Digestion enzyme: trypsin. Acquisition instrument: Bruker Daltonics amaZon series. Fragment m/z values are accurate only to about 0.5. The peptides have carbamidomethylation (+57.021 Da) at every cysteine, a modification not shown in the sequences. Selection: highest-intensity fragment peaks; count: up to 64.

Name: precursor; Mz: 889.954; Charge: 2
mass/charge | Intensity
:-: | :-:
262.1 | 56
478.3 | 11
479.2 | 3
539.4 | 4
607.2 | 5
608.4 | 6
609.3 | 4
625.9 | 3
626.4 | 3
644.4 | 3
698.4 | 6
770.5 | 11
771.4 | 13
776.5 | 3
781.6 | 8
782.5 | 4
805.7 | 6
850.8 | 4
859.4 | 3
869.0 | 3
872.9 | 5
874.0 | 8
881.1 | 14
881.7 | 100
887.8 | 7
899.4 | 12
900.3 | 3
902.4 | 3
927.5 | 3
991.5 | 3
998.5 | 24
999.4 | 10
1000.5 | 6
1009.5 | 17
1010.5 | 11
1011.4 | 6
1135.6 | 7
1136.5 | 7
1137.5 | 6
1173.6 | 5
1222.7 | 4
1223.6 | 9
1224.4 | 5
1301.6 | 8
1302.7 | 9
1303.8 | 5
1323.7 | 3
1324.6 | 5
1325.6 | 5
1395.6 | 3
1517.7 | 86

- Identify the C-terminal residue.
  R, that is, arginine.

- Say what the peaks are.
  y2 +SR = 262.1, y4 +TD = 478.3, y5 +E = 607.2, y6 +Y = 770.5, y7 +E = 899.4, y8 +V = 998.5, y9 +H = 1135.6, y10 +S = 1222.7, y11 +T = 1323.7, b7 = 644.4, b8 +H = 781.6, b10 +VE = 1009.5, b12 +YE = 1301.6, b14 +TD = 1517.7, b6-H2O = 539.4, b7-H2O = 626.4, b10-H2O = 991.5, precursor-H2O(2+) = 881.1, y4 isotope = 479.2, b8 isotope = 782.5, y7 isotope = 900.3, y8 isotope = 999.4, b10 isotope = 1010.5

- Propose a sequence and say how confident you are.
  1. GITIATSHVEYETDSR [0.99]

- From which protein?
  Translation elongation factor Tu (dsmv_3628, S7T7B1), residues 60 to 75.

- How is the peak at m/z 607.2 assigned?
  That peak, m/z 607.2, is y5: the last 5 residues (ETDSR), charge 1+.

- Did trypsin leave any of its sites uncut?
  No missed sites.

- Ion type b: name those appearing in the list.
  b7, b8, b10, b12 and b14.